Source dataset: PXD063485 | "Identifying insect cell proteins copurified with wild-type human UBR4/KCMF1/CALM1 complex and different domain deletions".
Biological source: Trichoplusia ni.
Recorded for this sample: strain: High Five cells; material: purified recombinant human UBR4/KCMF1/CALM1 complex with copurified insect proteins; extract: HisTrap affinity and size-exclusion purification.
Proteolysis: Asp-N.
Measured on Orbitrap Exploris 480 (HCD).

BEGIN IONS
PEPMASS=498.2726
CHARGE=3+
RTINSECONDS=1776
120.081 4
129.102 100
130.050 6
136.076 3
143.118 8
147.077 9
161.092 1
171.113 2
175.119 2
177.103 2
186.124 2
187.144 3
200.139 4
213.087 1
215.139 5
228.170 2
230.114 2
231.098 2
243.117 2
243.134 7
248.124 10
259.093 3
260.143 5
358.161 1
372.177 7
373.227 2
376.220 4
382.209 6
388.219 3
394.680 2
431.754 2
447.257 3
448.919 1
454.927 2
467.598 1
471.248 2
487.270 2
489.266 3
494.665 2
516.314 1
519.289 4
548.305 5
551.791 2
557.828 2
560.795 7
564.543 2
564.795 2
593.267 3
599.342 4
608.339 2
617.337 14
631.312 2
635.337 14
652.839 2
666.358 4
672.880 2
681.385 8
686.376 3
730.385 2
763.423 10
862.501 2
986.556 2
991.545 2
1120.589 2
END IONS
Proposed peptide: MKIEEVKSTAKTQ
How sure: 99%
Formula: C63H113N17O22S | Intensity explained: 38% | Backbone bonds with an ion: 12 of 12 | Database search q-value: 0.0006 | Protein: RuvB-like helicase (LOC113495045, A0A7E5VM91) | Taxon: Trichoplusia ni | Order not fixed by the main ion series: none
Matched peaks: 147.077 y1; 248.124 y2; 376.220 y3; 447.257 y4; 548.305 y5; 635.337 y6; 862.501 y8; 431.754 y8²⁺; 991.545 y9; 1120.589 y10; 560.795 y10²⁺; 617.337 y11²⁺; 681.385 y12²⁺; 260.143 b2; 373.227 b3; 631.312 b5; 730.385 b6; 130.050 y1-NH3; 230.114 y2-H2O; 231.098 y2-NH3; 487.270 y9-H2O²⁺; 551.791 y10-H2O²⁺; 608.339 y11-H2O²⁺; 243.117 b2-NH3; 358.161 internal EEV; 372.177 internal IEE; 388.219 internal KSTA; 471.248 internal IEEV